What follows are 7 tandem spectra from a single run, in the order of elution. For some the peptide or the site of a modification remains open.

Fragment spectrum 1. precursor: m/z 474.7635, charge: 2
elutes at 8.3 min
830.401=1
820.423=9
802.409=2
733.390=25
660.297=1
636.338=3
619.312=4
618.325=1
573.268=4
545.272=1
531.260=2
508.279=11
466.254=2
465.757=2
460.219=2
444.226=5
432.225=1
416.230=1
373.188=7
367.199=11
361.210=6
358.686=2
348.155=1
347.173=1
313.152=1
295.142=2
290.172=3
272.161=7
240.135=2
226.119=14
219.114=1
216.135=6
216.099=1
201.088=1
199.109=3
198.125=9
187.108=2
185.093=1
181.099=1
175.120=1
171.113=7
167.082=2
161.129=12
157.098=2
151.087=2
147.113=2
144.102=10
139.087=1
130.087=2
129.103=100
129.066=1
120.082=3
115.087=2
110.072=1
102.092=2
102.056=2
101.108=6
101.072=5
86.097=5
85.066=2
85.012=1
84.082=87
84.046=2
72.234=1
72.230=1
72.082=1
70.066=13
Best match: KSPQFAE(me)K
Confidence: moderate
Not ruled out: KSPQFAEK(me) (very weak)
Annotated peaks (top candidate):
| m/z | ion |
|---|---|
| 129.103 | y1-H2O |
| 84.082 | imm K-NH3 |
| 733.390 | y6 |
| 70.066 | imm P |
| 367.199 | y6(2+) |
| 508.279 | y4 |
| 820.423 | y7 |
| 198.125 | b2-H2O |
| 373.188 | int PQF |
| 272.161 | y2-H2O |
| 361.210 | y3 |
| 216.135 | b2 |
| 101.108 | a1 |
| 444.226 | int PQFA |
| 101.072 | imm Q |
| 619.312 | y5-NH3 |
| 199.109 | b2-NH3 |
| 290.172 | y2 |
| 636.338 | y5 |
| 120.082 | imm F |
| 147.113 | y1 |
| 295.142 | int SPQ-H2O |
| 466.254 | prec-NH3(2+) |
| 460.219 | int SPQF |
| 802.409 | b7 |
| 358.686 | y6-NH3(2+) |
| 130.087 | y1-NH3 |
| 84.046 | imm Q-NH3 |
| 465.757 | prec-H2O(2+) |
| 618.325 | y5-H2O |
| 313.152 | int SPQ |
| 347.173 | int QFA |

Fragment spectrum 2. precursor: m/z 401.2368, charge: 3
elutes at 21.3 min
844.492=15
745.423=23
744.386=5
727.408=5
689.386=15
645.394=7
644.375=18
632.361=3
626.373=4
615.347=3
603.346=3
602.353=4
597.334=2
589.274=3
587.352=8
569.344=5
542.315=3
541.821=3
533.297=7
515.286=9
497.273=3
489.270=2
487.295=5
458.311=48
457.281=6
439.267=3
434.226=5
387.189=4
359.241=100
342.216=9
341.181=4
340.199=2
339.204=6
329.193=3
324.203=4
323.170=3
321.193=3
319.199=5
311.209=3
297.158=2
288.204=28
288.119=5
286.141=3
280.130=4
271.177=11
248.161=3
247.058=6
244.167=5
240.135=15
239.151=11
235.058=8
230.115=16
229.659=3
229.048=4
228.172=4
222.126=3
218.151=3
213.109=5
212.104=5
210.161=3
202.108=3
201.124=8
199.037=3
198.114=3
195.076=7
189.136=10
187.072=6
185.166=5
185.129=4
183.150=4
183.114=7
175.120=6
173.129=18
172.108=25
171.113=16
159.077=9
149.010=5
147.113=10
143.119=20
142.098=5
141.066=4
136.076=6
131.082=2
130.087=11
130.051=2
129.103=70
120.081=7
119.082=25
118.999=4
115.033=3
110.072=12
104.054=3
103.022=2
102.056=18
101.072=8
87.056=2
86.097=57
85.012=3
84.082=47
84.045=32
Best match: TQKVTGEVAVR(me)
Confidence: strong
Elemental formula: C51H92N16O17 | Explained intensity: 48% | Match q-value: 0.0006
Annotated peaks:
| m/z | ion |
|---|---|
| 359.241 | y3 |
| 458.311 | y4 |
| 84.082 | imm K-NH3 |
| 84.045 | imm E-H2O |
| 288.204 | y2 |
| 172.108 | y1-NH3 |
| 745.423 | y7 |
| 102.056 | imm E |
| 644.375 | y6 |
| 230.115 | b2 |
| 844.492 | y8 |
| 271.177 | y2-NH3 |
| 189.136 | y1 |
| 342.216 | y3-NH3 |
| 101.072 | imm Q |
| 587.352 | y5 |
| 457.281 | b4 |
| 212.104 | b2-H2O |
| 569.344 | y5-H2O |
| 727.408 | y7-H2O |
| 288.119 | int TGE |
| 744.386 | b7 |
| 387.189 | int VTGE |
| 341.181 | b3-NH3 |
| 439.267 | b4-H2O |
| 541.821 | y10-H2O(2+) |
| 229.659 | y4(2+) |
| 615.347 | b6 |
| 286.141 | int GEV |
| 542.315 | y10-NH3(2+) |
| 340.199 | b3-H2O |
| 597.334 | b6-H2O |

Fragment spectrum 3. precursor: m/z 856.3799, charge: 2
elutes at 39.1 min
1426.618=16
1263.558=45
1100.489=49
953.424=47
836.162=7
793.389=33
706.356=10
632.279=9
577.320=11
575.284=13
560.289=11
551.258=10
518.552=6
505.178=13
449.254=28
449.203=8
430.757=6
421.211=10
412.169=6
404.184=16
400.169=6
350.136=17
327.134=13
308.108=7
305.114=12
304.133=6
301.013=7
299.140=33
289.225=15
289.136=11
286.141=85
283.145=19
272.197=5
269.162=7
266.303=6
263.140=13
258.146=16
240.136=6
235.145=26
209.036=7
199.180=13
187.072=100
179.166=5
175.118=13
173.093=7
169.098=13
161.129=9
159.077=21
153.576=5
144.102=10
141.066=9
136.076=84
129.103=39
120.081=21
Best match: GEVYYFC(cam)SEQC(cam)K(me)K
Confidence: moderate
Not ruled out: GEVYYFC(cam)SEQC(cam)KK(me) (very weak)
Annotated peaks (top candidate):
| m/z | ion |
|---|---|
| 187.072 | b2 |
| 286.141 | b3 |
| 136.076 | imm Y |
| 1100.489 | y8 |
| 953.424 | y7 |
| 1263.558 | y9 |
| 129.103 | y1-H2O |
| 793.389 | y6 |
| 299.140 | int YY-CO |
| 449.254 | y3 |
| 235.145 | int VY-CO |
| 120.081 | imm F |
| 159.077 | a2 |
| 1426.618 | y10 |
| 258.146 | a3 |
| 289.225 | y2 |
| 263.140 | int VY |
| 327.134 | int YY |
| 577.320 | y4 |
| 560.289 | y4-NH3 |
| 706.356 | y5 |
| 421.211 | a4 |
| 632.279 | y9(2+) |
| 449.203 | b4 |
| 308.108 | int FC(cam) |
| 272.197 | y2-NH3 |

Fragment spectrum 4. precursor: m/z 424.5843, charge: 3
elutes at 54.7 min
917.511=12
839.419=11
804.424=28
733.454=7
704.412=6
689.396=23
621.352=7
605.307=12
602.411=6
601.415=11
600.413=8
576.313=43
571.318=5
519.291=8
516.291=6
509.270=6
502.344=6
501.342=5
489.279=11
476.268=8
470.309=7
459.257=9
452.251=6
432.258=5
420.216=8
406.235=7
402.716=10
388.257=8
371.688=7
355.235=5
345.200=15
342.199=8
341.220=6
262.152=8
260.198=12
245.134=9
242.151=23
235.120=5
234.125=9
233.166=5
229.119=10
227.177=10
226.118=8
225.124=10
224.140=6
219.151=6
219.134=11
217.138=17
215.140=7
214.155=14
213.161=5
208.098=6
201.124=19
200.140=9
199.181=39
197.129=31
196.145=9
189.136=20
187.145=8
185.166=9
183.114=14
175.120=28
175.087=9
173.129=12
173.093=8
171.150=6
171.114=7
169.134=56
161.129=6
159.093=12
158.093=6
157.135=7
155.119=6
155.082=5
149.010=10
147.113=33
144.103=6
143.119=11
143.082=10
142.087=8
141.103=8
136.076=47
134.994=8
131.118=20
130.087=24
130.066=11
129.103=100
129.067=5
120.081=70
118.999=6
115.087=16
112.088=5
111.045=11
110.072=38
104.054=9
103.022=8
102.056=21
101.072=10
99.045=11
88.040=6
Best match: IQLLDLGSKD(me)R
Confidence: weak
Not ruled out: IQLLDLGSK(me)DR (very weak); IQLLDLGSKDR(me) (very weak)
Annotated peaks (top candidate):
| m/z | ion |
|---|---|
| 576.313 | y5 |
| 175.120 | y1 |
| 804.424 | y7 |
| 689.396 | y6 |
| 242.151 | b2 |
| 345.200 | y6(2+) |
| 214.155 | a2 |
| 917.511 | y8 |
| 101.072 | imm Q |
| 402.716 | y7(2+) |
| 225.124 | b2-NH3 |
| 459.257 | y8(2+) |
| 519.291 | y4 |
| 158.093 | y1-NH3 |
| 88.040 | imm D |
| 224.140 | b2-H2O |
| 112.088 | imm R-NH3 |
| 355.235 | b3 |
| 432.258 | y3 |
| 571.318 | y10-NH3(2+) |

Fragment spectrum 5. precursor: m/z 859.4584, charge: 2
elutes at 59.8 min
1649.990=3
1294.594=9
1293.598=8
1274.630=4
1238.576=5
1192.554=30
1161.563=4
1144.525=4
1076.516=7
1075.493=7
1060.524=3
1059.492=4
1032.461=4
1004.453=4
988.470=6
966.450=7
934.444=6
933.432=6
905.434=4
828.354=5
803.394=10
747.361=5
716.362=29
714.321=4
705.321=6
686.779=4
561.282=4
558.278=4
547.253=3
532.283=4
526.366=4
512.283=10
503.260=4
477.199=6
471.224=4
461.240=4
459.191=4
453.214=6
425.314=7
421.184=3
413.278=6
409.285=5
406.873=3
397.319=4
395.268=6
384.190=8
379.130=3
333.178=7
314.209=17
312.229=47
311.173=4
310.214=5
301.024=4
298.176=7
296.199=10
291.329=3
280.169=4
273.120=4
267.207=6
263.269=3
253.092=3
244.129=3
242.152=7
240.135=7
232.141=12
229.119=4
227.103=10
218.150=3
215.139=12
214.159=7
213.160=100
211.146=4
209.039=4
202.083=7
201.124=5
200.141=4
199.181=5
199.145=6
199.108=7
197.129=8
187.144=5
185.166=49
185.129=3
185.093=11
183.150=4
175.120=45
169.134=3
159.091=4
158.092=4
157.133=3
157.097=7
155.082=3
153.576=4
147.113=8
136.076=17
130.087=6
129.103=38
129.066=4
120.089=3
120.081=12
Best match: LVVITPEYSPSAQKAD
Confidence: weak
Not ruled out: IVVITPEYSPSAQKAD (weak)
Annotated peaks (top candidate):
| m/z | ion |
|---|---|
| 213.160 | b2 |
| 185.166 | a2 |
| 312.229 | b3 |
| 1192.554 | y11 |
| 716.362 | y7 |
| 136.076 | imm Y |
| 314.209 | int VIT |
| 803.394 | y8 |
| 296.199 | int VIT-H2O |
| 512.283 | int PSAQK |
| 1294.594 | y12 iso1 |
| 1293.598 | y12 |
| 384.190 | int PSAQ |
| 333.178 | y3 |
| 425.314 | b4 |
| 966.450 | y9 |
| 477.199 | int PEYS |
| 413.278 | int VVIT |
| 461.240 | y4 |
| 526.366 | b5 |
| 397.319 | a4 |

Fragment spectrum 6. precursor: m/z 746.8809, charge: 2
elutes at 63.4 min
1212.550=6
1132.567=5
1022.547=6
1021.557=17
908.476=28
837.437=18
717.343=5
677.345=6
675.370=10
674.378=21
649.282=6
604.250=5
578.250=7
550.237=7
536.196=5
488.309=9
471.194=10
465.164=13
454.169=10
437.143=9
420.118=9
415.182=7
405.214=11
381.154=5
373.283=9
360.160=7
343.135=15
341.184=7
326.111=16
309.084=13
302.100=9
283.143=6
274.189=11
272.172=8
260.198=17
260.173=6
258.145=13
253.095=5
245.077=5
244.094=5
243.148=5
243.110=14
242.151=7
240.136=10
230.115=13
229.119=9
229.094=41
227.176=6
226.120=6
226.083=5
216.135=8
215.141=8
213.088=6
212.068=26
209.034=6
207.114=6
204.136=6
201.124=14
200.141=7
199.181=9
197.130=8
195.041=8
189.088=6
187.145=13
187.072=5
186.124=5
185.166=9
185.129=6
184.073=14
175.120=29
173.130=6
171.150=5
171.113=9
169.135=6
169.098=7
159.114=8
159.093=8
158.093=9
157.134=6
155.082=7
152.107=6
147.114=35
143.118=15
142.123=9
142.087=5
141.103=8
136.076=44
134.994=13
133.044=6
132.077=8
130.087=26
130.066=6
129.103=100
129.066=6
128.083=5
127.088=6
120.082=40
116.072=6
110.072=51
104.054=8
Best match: NNNQLAYGEDILK picked at isotope +1
Confidence: very strong
Elemental formula: C64H102N18O23 | Explained intensity: 41% | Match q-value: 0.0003
Annotated peaks:
| m/z | ion |
|---|---|
| 129.103 | y1-H2O |
| 136.076 | imm Y |
| 229.094 | b2 |
| 147.114 | y1 |
| 908.476 | y8 |
| 130.087 | y1-NH3 |
| 212.068 | b2-NH3 |
| 674.378 | y6 |
| 837.437 | y7 |
| 260.198 | y2 |
| 1021.557 | y9 |
| 326.111 | b3-NH3 |
| 343.135 | b3 |
| 465.164 | int YGED |
| 405.214 | int LAYG |
| 471.194 | b4 |
| 454.169 | b4-NH3 |
| 373.283 | y3 |
| 488.309 | y4 |
| 302.100 | int GED |
| 415.182 | int GEDI |

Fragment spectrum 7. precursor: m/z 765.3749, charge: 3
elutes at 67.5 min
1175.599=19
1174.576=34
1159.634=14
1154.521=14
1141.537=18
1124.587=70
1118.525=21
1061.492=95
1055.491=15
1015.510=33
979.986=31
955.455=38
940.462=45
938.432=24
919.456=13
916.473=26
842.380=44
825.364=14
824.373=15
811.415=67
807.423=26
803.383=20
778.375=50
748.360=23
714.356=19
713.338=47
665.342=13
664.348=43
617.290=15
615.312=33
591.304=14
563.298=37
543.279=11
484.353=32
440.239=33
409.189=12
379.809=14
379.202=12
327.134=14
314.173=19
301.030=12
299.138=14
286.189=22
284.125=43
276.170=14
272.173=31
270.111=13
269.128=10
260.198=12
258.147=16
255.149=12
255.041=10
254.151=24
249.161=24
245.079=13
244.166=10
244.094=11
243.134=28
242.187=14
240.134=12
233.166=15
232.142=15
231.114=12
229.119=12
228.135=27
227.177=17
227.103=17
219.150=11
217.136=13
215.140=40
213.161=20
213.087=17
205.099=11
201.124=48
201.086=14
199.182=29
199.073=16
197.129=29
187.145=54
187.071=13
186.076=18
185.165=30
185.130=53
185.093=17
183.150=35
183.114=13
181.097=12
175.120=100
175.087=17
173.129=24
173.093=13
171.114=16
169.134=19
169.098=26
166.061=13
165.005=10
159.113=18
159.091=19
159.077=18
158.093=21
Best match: RSELEYPADLYLEGTDQHR picked at isotope +2
Confidence: very strong
Elemental formula: C99H150N28O35 | Explained intensity: 25% | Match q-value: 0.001
Annotated peaks:
| m/z | ion |
|---|---|
| 175.120 | y1 |
| 1061.492 | b9 |
| 778.375 | b6 |
| 713.338 | y6 |
| 842.380 | y7 |
| 284.125 | int PAD |
| 955.455 | y8 |
| 1174.576 | b10 |
| 440.239 | y3 |
| 615.312 | b5 |
| 938.432 | y8-NH3 |
| 1118.525 | y9 |
| 158.093 | y1-NH3 |
| 824.373 | y7-H2O |
| 269.128 | y4-H2O(2+) |

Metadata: The study covers Candidatus Kuenenia stuttgartensis and Candidatus Brocadia sapporoensis. Sample conditions: material: enrichment culture biomass. The digesting enzyme was trypsin. Acquisition details: instrument Q Exactive, fragmentation HCD.